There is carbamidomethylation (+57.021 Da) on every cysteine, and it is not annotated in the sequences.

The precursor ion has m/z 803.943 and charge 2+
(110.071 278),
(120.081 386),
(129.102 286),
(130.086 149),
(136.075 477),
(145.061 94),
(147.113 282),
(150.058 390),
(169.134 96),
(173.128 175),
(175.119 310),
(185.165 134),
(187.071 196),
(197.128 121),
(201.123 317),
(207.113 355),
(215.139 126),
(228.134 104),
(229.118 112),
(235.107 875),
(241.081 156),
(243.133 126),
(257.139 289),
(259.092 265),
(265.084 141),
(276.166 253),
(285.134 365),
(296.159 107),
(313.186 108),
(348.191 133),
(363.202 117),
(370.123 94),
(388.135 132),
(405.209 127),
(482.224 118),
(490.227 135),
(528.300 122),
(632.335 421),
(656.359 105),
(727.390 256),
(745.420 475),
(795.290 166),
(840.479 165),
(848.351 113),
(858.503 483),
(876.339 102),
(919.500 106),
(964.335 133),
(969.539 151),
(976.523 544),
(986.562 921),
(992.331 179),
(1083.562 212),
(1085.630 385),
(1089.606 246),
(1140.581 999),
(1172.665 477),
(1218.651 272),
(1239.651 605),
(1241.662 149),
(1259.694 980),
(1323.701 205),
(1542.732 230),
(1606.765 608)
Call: YAISSVQLINLETR, probability 99%
Theoretical neutral mass: 1605.8726 Da
Intensity explained: 43%
Order not fixed by the main ion series: Y1-A2, N10-L11
Peak identities:
y1 175.119
y2 276.166
y3 405.209
y5 632.335
y6 745.420
y7 858.503
y8 986.562
y9 1085.630
y10 1172.665
y11 1259.694
b2 235.107
b3 348.191
y8-NH3 969.539
a2 207.113
int. IS-CO 173.128
int. IS 201.123
int. LE-CO 215.139
int. VQ 228.134
int. LE 243.133
Y immonium 136.075

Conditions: The study's record names Spodoptera frugiperda and Trichoplusia ni. Sample conditions: strain: Sf21; material: cells; extract: tryptic peptides, high pH reversed-phase prefractionated; method: MaxQuant Andromeda peak list, HCD FTMS. Peptides were generated by digestion with trypsin. Processing: isotope clusters collapsed and converted to charge 1; other peaks left as measured.